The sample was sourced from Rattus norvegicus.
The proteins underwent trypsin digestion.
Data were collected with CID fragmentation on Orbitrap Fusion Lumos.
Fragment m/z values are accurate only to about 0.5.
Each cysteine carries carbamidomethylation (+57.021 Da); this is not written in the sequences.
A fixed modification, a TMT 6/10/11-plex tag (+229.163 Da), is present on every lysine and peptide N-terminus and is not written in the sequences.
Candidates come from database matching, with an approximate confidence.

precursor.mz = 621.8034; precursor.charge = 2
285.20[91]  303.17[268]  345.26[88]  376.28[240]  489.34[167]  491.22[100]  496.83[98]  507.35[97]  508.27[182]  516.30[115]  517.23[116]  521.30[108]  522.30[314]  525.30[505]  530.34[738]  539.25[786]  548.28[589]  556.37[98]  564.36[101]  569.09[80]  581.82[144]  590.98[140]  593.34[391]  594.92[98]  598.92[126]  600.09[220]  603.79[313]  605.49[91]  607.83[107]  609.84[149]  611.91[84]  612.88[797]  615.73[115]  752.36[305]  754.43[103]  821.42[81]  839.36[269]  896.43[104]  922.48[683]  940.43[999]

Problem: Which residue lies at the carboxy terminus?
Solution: F (phenylalanine).

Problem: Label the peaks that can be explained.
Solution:
303.17: y2
491.22: y4
345.26: b1
508.27: b2
752.36: b4
839.36: b5
940.43: b6
539.25: b7^2+
285.20: y2-H2O
821.42: b5-H2O
922.48: b6-H2O
593.34: a3
612.88: prec-H2O^2+

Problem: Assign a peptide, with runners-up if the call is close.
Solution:
1) DYLMSTHF (99%)

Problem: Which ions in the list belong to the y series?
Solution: y2 and y4.